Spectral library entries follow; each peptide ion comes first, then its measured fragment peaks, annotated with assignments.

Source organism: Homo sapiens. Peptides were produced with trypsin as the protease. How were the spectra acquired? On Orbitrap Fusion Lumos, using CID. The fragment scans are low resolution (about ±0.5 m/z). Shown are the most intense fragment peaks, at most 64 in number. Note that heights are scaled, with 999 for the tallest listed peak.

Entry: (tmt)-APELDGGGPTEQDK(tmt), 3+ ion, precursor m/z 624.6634
<pre>
Masse 608.76, Int. 999
Masse 613.43, Int. 426
Masse 616.32, Int. 351 = y(10)++
Masse 474.00, Int. 288 = y(6)++
Masse 604.19, Int. 230
Masse 554.06, Int. 203
Masse 607.40, Int. 203
Masse 491.32, Int. 199 = y(2)
Masse 376.32, Int. 197 = y(1)
Masse 927.42, Int. 197
Masse 619.34, Int. 173 = y(3)
Masse 1023.40, Int. 168 = b(9)
Masse 928.46, Int. 161
Masse 926.46, Int. 147 = b(8)
Masse 610.02, Int. 146
Masse 675.31, Int. 143
Masse 554.81, Int. 139
Masse 492.25, Int. 139
Masse 576.33, Int. 137
Masse 674.29, Int. 134
Masse 575.29, Int. 125
Masse 749.55, Int. 123
Masse 474.81, Int. 121
Masse 593.41, Int. 117
Masse 464.56, Int. 104
Masse 465.46, Int. 103
Masse 493.60, Int. 101
Masse 602.42, Int. 96 = y(3)-NH3
Masse 603.35, Int. 93
Masse 377.25, Int. 87
Masse 502.58, Int. 85 = y(7)++
Masse 563.37, Int. 83
Masse 512.46, Int. 81 = b(9)++
Masse 599.64, Int. 81
Masse 559.36, Int. 78 = y(9)++
Masse 917.50, Int. 77
Masse 601.42, Int. 76 = y(3)-H2O
Masse 503.22, Int. 66 = b(9)-H2O++
Masse 869.39, Int. 65 = b(7)
Masse 1091.58, Int. 61
Masse 756.41, Int. 59
Masse 683.06, Int. 59
Masse 560.28, Int. 57
Masse 870.46, Int. 55
Masse 431.21, Int. 53
Masse 871.46, Int. 51
Masse 545.88, Int. 49
Masse 618.56, Int. 49
Masse 1075.51, Int. 49
Masse 1092.50, Int. 48
Masse 720.36, Int. 47
Masse 755.42, Int. 47 = b(5)
Masse 301.23, Int. 47 = b(1)
Masse 614.35, Int. 46
Masse 1094.54, Int. 45
Masse 333.16, Int. 44
Masse 1093.44, Int. 43
Masse 230.20, Int. 43
Masse 611.02, Int. 42
Masse 564.33, Int. 42
Masse 849.42, Int. 42 = y(5)
Masse 605.37, Int. 41
Masse 595.31, Int. 40
Masse 545.17, Int. 40
</pre>
Posterior probability: 99%

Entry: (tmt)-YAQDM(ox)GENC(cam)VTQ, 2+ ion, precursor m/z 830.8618
<pre>
Masse 1413.60, Int. 999 = b(10)
Masse 757.79, Int. 507
Masse 748.97, Int. 291
Masse 1514.64, Int. 268 = b(11)
Masse 661.79, Int. 258
Masse 1040.39, Int. 251 = b(7)
Masse 657.81, Int. 215
Masse 707.40, Int. 153 = b(4)
Masse 821.92, Int. 152 = precursor-H2O++
Masse 1154.52, Int. 151 = b(8)
Masse 854.41, Int. 134 = b(5)
Masse 798.92, Int. 129
Masse 813.21, Int. 119
Masse 248.10, Int. 118 = y(2)
Masse 1314.52, Int. 115 = b(9)
Masse 621.30, Int. 113 = y(5)
Masse 592.34, Int. 104 = b(3)
Masse 612.27, Int. 97
Masse 1069.40, Int. 86 = y(9)
Masse 807.33, Int. 80 = y(7)
Masse 740.14, Int. 80
Masse 507.22, Int. 60 = y(4)
Masse 1197.46, Int. 60 = y(10)
Masse 577.74, Int. 58
Masse 1268.51, Int. 57 = y(11)
Masse 464.26, Int. 52 = b(2)
Masse 653.07, Int. 51
Masse 393.21, Int. 49 = b(1)
Masse 693.34, Int. 41
Masse 758.52, Int. 40
Masse 1060.58, Int. 36
Masse 954.47, Int. 35 = y(8)
Masse 347.14, Int. 30 = y(3)
Masse 1396.55, Int. 27 = b(10)-NH3
Masse 475.14, Int. 27
Masse 586.33, Int. 26
Masse 789.69, Int. 25
Masse 798.04, Int. 25
Masse 530.78, Int. 24
Masse 911.43, Int. 22 = b(6)
Masse 790.41, Int. 22 = y(7)-NH3
Masse 687.41, Int. 21
Masse 1395.57, Int. 20 = b(10)-H2O
Masse 1497.62, Int. 20
Masse 735.65, Int. 20
Masse 568.91, Int. 19
Masse 1414.97, Int. 19
Masse 698.37, Int. 19
Masse 809.82, Int. 18
Masse 684.50, Int. 18
Masse 777.40, Int. 17
Masse 603.23, Int. 17
Masse 639.39, Int. 16
Masse 743.87, Int. 16
Masse 1041.16, Int. 15
Masse 648.75, Int. 15
Masse 1223.55, Int. 14
Masse 374.09, Int. 14
Masse 974.39, Int. 14
Masse 361.22, Int. 14
Masse 601.29, Int. 13
Masse 457.22, Int. 13
Masse 750.38, Int. 13
Masse 808.31, Int. 13 = y(7) isotope
</pre>
Posterior probability: 99%

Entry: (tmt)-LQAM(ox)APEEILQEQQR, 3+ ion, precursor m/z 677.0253
<pre>
Masse 615.22, Int. 999 = b(9)++
Masse 558.79, Int. 340
Masse 760.41, Int. 327 = b(5)
Masse 800.43, Int. 286
Masse 688.31, Int. 252 = y(5)
Masse 560.22, Int. 208 = y(4)
Masse 689.33, Int. 193
Masse 761.39, Int. 190 = b(5) isotope
Masse 558.16, Int. 175 = b(8)++
Masse 801.39, Int. 171 = y(6)
Masse 635.88, Int. 154
Masse 928.57, Int. 140
Masse 431.22, Int. 132 = y(3)
Masse 802.40, Int. 104 = y(6) isotope
Masse 356.16, Int. 96
Masse 561.18, Int. 91 = y(4) isotope
Masse 1116.51, Int. 90
Masse 656.18, Int. 78
Masse 542.49, Int. 77
Masse 601.06, Int. 76
Masse 1115.51, Int. 74 = b(8)
Masse 665.79, Int. 68
Masse 635.27, Int. 64 = y(10)++
Masse 1229.59, Int. 64
Masse 303.11, Int. 64 = y(2)
Masse 936.61, Int. 62
Masse 659.43, Int. 59
Masse 626.59, Int. 58
Masse 784.38, Int. 55 = y(6)-NH3
Masse 645.38, Int. 54
Masse 607.31, Int. 52
Masse 864.37, Int. 52
Masse 432.24, Int. 52 = y(3) isotope
Masse 627.33, Int. 51
Masse 914.54, Int. 50 = y(7)
Masse 622.06, Int. 49
Masse 661.90, Int. 49
Masse 799.76, Int. 48
Masse 443.47, Int. 47
Masse 493.96, Int. 46
Masse 937.68, Int. 46
Masse 690.36, Int. 45
Masse 671.31, Int. 44
Masse 1228.60, Int. 44 = b(9)
Masse 735.89, Int. 43
Masse 871.78, Int. 43
Masse 1342.72, Int. 42
Masse 543.22, Int. 39 = y(4)-NH3
Masse 817.52, Int. 38
Masse 345.32, Int. 38
Masse 606.08, Int. 36
Masse 785.44, Int. 36 = y(6)-NH3 isotope
Masse 622.89, Int. 35
Masse 469.17, Int. 35
Masse 401.24, Int. 34 = y(6)++
Masse 938.44, Int. 33
Masse 815.36, Int. 32
Masse 668.35, Int. 31
Masse 660.81, Int. 30
Masse 380.91, Int. 29
Masse 376.30, Int. 29
Masse 783.31, Int. 29
Masse 544.41, Int. 28
Masse 444.25, Int. 28
</pre>
Posterior probability: 99%

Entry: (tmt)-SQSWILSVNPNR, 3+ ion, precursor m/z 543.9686
<pre>
Masse 473.06, Int. 999 = b(6)++
Masse 500.23, Int. 853 = y(4)
Masse 556.91, Int. 716 = b(8)-H2O++
Masse 416.29, Int. 617 = b(5)++
Masse 516.33, Int. 519 = b(7)++
Masse 686.34, Int. 491 = y(6)
Masse 386.24, Int. 410 = y(3)
Masse 831.48, Int. 391 = b(5)
Masse 507.31, Int. 351 = b(7)-H2O++
Masse 799.48, Int. 313 = y(7)
Masse 718.37, Int. 307 = b(4)
Masse 400.12, Int. 284 = y(7)++
Masse 599.36, Int. 265 = y(5)
Masse 882.46, Int. 262
Masse 615.27, Int. 224
Masse 883.45, Int. 185
Masse 532.30, Int. 159 = b(3)
Masse 501.24, Int. 152 = y(4) isotope
Masse 359.75, Int. 146 = b(4)++
Masse 565.82, Int. 135 = b(8)++
Masse 627.97, Int. 134
Masse 535.01, Int. 131
Masse 601.33, Int. 125
Masse 1013.51, Int. 118
Masse 622.89, Int. 115 = b(9)++
Masse 376.32, Int. 114
Masse 538.19, Int. 113 = precursor-H2O+++
Masse 391.41, Int. 103 = y(7)-H2O++
Masse 442.04, Int. 101
Masse 571.32, Int. 93
Masse 486.28, Int. 90
Masse 487.19, Int. 84
Masse 944.53, Int. 83 = b(6)
Masse 535.90, Int. 82
Masse 769.43, Int. 79
Masse 456.82, Int. 77 = y(8)++
Masse 205.11, Int. 75
Masse 687.39, Int. 74 = y(6) isotope
Masse 587.34, Int. 69
Masse 600.35, Int. 66 = y(5) isotope
Masse 489.39, Int. 65
Masse 782.40, Int. 64 = y(7)-NH3
Masse 350.79, Int. 64
Masse 832.42, Int. 63 = b(5) isotope
Masse 188.02, Int. 60
Masse 602.33, Int. 56
Masse 511.31, Int. 54
Masse 505.54, Int. 54
Masse 532.97, Int. 54
Masse 800.44, Int. 52 = y(7) isotope
Masse 520.42, Int. 52
Masse 514.49, Int. 50
Masse 512.39, Int. 50
Masse 478.94, Int. 49
Masse 728.39, Int. 45 = b(11)++
Masse 402.28, Int. 45
Masse 400.90, Int. 44
Masse 343.76, Int. 43 = y(6)++
Masse 781.53, Int. 42
Masse 719.46, Int. 40
Masse 448.36, Int. 40
Masse 770.45, Int. 39
Masse 614.04, Int. 36 = b(9)-H2O++
Masse 570.63, Int. 35
</pre>
Posterior probability: 99%

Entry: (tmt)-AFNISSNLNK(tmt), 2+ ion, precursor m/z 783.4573
<pre>
Masse 774.75, Int. 999 = precursor-H2O++
Masse 891.51, Int. 667 = y(6)
Masse 765.52, Int. 427
Masse 562.34, Int. 402 = b(3)
Masse 751.46, Int. 379
Masse 675.41, Int. 366 = b(4)
Masse 762.34, Int. 343 = b(5)
Masse 1407.74, Int. 334
Masse 1408.75, Int. 282
Masse 1118.60, Int. 281 = y(8)
Masse 1265.68, Int. 260 = y(9)
Masse 1410.73, Int. 241
Masse 1411.71, Int. 238
Masse 760.80, Int. 236
Masse 376.29, Int. 221 = y(1)
Masse 1004.57, Int. 217 = y(7)
Masse 759.42, Int. 214
Masse 1190.58, Int. 214 = b(9)
Masse 748.44, Int. 210
Masse 647.42, Int. 196 = a(4)
Masse 804.46, Int. 196 = y(5)
Masse 717.45, Int. 195 = y(4)
Masse 1336.76, Int. 189
Masse 490.33, Int. 184 = y(2)
Masse 1076.59, Int. 174 = b(8)
Masse 448.31, Int. 171 = b(2)
Masse 963.52, Int. 157 = b(7)
Masse 603.46, Int. 153 = y(3)
Masse 301.25, Int. 150 = b(1)
Masse 1409.76, Int. 137
Masse 230.16, Int. 132
Masse 766.55, Int. 128
Masse 768.59, Int. 122
Masse 1191.54, Int. 112 = b(9) isotope
Masse 1208.64, Int. 109
Masse 849.48, Int. 105 = b(6)
Masse 756.64, Int. 92
Masse 771.69, Int. 91
Masse 747.77, Int. 91
Masse 729.91, Int. 85
Masse 1095.67, Int. 84
Masse 579.58, Int. 71
Masse 752.74, Int. 70
Masse 750.48, Int. 66
Masse 615.47, Int. 65
Masse 1101.62, Int. 64 = y(8)-NH3
Masse 534.31, Int. 62 = a(3)
Masse 746.85, Int. 61
Masse 754.79, Int. 59
Masse 1390.78, Int. 59
Masse 744.49, Int. 58 = b(5)-H2O
Masse 757.66, Int. 57
Masse 665.38, Int. 56
Masse 473.28, Int. 56 = y(2)-NH3
Masse 273.20, Int. 56 = a(1)
Masse 1391.73, Int. 55
Masse 831.56, Int. 54 = b(6)-H2O
Masse 420.29, Int. 53 = a(2)
Masse 753.63, Int. 53
Masse 764.70, Int. 52
Masse 670.60, Int. 51
Masse 772.50, Int. 51
Masse 737.59, Int. 50
Masse 745.58, Int. 50
</pre>
Posterior probability: 99%